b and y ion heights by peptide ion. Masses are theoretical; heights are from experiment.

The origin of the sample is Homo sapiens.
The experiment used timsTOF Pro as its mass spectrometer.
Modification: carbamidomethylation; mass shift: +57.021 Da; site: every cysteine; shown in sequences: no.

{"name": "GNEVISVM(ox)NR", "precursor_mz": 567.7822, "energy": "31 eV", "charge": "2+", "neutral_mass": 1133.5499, "mass_to_charge": [301.1143, 400.1827, 436.1973, 513.2667, 535.2657, 622.2977, 735.3818, 834.4502, 963.4928], "y": [39, 55, 100, 68, 59, 67, 40, 63, 44], "assignment": ["b3", "b4", "y3", "b5", "y4", "y5", "y6", "y7", "y8"]}

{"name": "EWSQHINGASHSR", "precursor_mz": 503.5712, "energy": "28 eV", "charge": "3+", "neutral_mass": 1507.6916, "mass_to_charge": [307.6539, 391.1850, 399.2099, 486.2419, 489.7468, 557.2791, 597.2921, 614.3005, 690.3318, 728.3434, 841.4275, 978.4864], "y": [80, 86, 100, 58, 91, 46, 60, 35, 45, 93, 34, 19], "assignment": ["y6++", "b6++", "y3", "y4", "y9++", "y5", "y11++", "y6", "y12++", "y7", "y8", "y9"]}

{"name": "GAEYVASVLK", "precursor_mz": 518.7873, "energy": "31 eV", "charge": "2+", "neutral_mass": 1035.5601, "mass_to_charge": [258.1085, 260.1969, 421.1718, 446.2973, 517.3344, 616.4028, 779.4662, 890.4618, 908.5088], "y": [60, 94, 33, 60, 100, 100, 41, 29, 36], "assignment": ["b3", "y2", "b4", "y4", "y5", "y6", "y7", "b9", "y8"]}

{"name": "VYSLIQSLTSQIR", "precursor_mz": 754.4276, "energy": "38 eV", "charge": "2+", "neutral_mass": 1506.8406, "mass_to_charge": [263.1390, 350.1711, 416.2616, 463.2551, 503.2936, 576.3392, 604.3413, 704.3978, 717.4254, 791.4298, 804.4574, 932.5160, 1045.6000, 1158.6841, 1220.6521, 1245.7162, 1333.7362, 1408.7794], "y": [36, 42, 100, 47, 52, 43, 48, 36, 69, 36, 50, 93, 53, 28, 20, 48, 36, 33], "assignment": ["b2", "b3", "y3", "b4", "y4", "b5", "y5", "b6", "y6", "b7", "y7", "y8", "y9", "y10", "b11", "y11", "b12", "y12"]}

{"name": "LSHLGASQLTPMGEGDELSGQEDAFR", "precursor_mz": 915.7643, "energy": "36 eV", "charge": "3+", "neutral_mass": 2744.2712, "mass_to_charge": [451.2664, 511.7487, 576.2700, 579.3250, 618.8239, 637.2940, 711.8560, 765.3526, 794.4155, 797.8801, 822.3741, 862.4014, 869.3729, 907.4996, 909.4061, 918.9435, 919.8967, 962.4595, 990.9702, 1008.5472, 1022.4902, 1105.6000, 1151.5327, 1212.5529, 1236.6405, 1323.5812, 1452.6238, 1509.6453], "y": [44, 41, 61, 37, 74, 43, 100, 36, 35, 51, 64, 46, 50, 38, 74, 29, 59, 35, 35, 38, 51, 21, 27, 40, 31, 28, 66, 28], "assignment": ["b4", "y9++", "y10++", "b6", "b12++", "y5", "b14++", "y6", "b8", "b16++", "y7", "b17++", "y16++", "b9", "y8", "b18++", "y17++", "b19++", "b20++", "b10", "y9", "b11", "y10", "b24++", "b12", "y12", "y13", "y14"]}

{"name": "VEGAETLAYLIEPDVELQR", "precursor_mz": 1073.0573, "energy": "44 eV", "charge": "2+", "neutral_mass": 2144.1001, "mass_to_charge": [416.2616, 545.3042, 587.2672, 644.3726, 700.3512, 771.3883, 856.4523, 934.4517, 985.4949, 1047.5356, 1098.5790, 1160.6198, 1211.6631, 1289.6624, 1374.7263], "y": [39, 34, 43, 31, 35, 39, 38, 18, 57, 31, 100, 49, 16, 8, 32], "assignment": ["y3", "y4", "b6", "y5", "b7", "b8", "y7", "b9", "y8", "b10", "y9", "b11", "y10", "b12", "y11"]}

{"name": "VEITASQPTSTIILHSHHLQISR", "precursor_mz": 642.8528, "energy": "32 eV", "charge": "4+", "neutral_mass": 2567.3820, "mass_to_charge": [229.1183, 262.1510, 342.2024, 443.2500, 489.2674, 503.2936, 514.2872, 557.7969, 614.3389, 616.3777, 670.8809, 727.4230, 753.4366, 777.9468, 821.4628, 871.9866, 890.4955, 920.5131, 977.0131, 977.5275, 1063.5769, 1114.5864, 1227.6705], "y": [68, 13, 45, 80, 86, 45, 30, 61, 82, 44, 69, 46, 100, 67, 65, 79, 45, 46, 47, 26, 41, 34, 20], "assignment": ["b2", "y2", "b3", "b4", "y8++", "y4", "b5", "y9++", "y10++", "y5", "y11++", "y12++", "y6", "y13++", "y14++", "y15++", "y7", "y16++", "b18++", "y8", "y19++", "y9", "y10"]}

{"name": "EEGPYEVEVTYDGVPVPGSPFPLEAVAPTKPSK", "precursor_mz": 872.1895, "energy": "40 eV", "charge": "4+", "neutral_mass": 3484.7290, "mass_to_charge": [576.2300, 619.3611, 657.3930, 705.2726, 728.4301, 741.4218, 804.3410, 813.4485, 827.4985, 861.9749, 898.5356, 933.3836, 960.0355, 1027.5782, 1032.4520, 1095.5939, 1133.4998, 1237.7151, 1468.6115, 1568.8683], "y": [100, 52, 29, 34, 38, 39, 38, 33, 27, 55, 34, 38, 83, 17, 42, 45, 30, 30, 23, 28], "assignment": ["b5", "y12++", "y6", "b6", "y7", "y14++", "b7", "y16++", "y8", "y17++", "y9", "b8", "y19++", "y10", "b9", "y22++", "b10", "y12", "b13", "y15"]}

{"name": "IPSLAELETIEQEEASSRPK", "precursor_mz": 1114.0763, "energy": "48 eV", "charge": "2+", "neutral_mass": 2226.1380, "mass_to_charge": [411.2602, 611.3399, 724.4240, 774.4105, 903.4531, 1503.7285], "y": [33, 100, 60, 34, 49, 24], "assignment": ["b4", "b6", "b7", "y7", "y8", "y13"]}